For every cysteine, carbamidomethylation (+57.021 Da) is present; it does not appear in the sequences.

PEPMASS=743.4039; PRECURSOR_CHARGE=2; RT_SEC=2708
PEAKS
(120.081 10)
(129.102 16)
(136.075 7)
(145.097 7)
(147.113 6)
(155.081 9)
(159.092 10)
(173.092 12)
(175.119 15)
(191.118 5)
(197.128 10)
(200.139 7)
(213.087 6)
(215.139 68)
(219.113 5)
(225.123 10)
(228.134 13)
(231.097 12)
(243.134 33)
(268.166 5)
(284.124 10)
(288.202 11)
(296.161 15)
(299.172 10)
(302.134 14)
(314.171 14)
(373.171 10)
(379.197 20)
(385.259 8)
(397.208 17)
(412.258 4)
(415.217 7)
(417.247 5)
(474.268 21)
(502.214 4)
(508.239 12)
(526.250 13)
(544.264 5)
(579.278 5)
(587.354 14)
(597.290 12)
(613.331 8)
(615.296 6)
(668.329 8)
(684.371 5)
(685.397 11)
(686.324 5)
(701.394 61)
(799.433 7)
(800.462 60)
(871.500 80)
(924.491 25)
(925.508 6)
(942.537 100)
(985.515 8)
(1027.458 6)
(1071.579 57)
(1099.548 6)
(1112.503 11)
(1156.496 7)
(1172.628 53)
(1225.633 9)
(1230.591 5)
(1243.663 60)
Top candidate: EIATEAAVNLGELR
Conf.: good, 90%
PTMs: none | Elemental formula: C63H108N18O23 | Precursor error: +6.6 ppm | Intensity explained: 78% | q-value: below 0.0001 | Neutral mass: 1484.793 Da | Order not fixed by the main ion series: E1-I2
Annotation: 175.119 is y1, 288.202 is y2, 417.247 is y3, 474.268 is y4, 587.354 is y5, 701.394 is y6, 800.462 is y7, 871.500 is y8, 942.537 is y9, 1071.579 is y10, 1172.628 is y11, 1243.663 is y12, 243.134 is b2, 314.171 is b3, 415.217 is b4, 544.264 is b5, 615.296 is b6, 684.371 is y6-NH3, 925.508 is y9-NH3, 613.331 is y12-H2O²⁺, 225.123 is b2-H2O, 296.161 is b3-H2O, 397.208 is b4-H2O, 526.250 is b5-H2O, 597.290 is b6-H2O, 668.329 is b7-H2O, 215.139 is a2, 145.097 is internal AT-CO, 155.081 is internal AT-H2O, 173.092 is internal AT, 200.139 is internal NL-CO, 213.087 is internal TE-H2O, 228.134 is internal NL, 231.097 is internal TE, 284.124 is internal ATE-H2O, 302.134 is internal ATE, 373.171 is internal ATEA

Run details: Organism of origin: Scophthalmus maximus. The sample: material: liver lipid droplets; time: 48 hours post-injection; treatment: PBS injection (control). Proteins were digested with trypsin. Acquisition details: instrument Q Exactive HF, fragmentation HCD.